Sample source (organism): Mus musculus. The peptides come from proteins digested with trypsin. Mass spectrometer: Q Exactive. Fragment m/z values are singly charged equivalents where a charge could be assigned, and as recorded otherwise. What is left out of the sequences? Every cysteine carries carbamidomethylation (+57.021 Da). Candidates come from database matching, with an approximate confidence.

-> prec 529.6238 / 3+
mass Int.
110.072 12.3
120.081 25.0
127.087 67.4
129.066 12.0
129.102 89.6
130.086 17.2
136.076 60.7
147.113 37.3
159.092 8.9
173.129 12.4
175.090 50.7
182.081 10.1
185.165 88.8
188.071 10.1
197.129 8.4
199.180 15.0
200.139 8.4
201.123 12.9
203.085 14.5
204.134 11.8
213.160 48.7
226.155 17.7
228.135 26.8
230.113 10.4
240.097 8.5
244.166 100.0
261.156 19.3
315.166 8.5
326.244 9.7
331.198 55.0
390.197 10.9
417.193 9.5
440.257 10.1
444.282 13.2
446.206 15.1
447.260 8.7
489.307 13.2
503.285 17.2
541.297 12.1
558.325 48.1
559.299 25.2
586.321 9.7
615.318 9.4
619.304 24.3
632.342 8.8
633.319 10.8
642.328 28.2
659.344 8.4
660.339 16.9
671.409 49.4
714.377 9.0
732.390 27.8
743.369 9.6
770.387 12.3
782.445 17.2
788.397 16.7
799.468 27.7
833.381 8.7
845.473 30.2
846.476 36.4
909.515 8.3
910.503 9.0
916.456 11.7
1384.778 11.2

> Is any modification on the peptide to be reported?
Nope.

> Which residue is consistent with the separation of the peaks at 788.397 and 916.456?
Subtraction gives 128.059, which matches the residue mass of glutamine (Q) (128.059).

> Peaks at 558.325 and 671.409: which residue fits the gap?
The spacing comes out at 113.084. That corresponds to leucine or isoleucine (L/I), residue mass 113.084.

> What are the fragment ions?
147.113 is y1 | 244.166 is y2 | 331.198 is y3 | 444.282 is y4 | 558.325 is y5 | 671.409 is y6 | 799.468 is y7 | 1384.778 is y12 | 203.085 is b2 | 446.206 is b4 | 660.339 is b6 | 788.397 is b7 | 916.456 is b8 | 129.102 is y1-18 | 130.086 is y1-17 | 226.155 is y2-18 | 541.297 is y5-17 | 782.445 is y7-17 | 909.515 is y8-18 | 910.503 is y8-17 | 642.328 is b6-18 | 770.387 is b7-18 | 175.090 is a2 | 632.342 is a6 | 173.129 is int. LS-28 | 200.139 is int. IN-28 | 201.123 is int. LS | 228.135 is int. IN | 230.113 is int. TQ | 315.166 is int. NLS

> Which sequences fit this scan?
AMKDLTQQINLSPK (confidence 99%)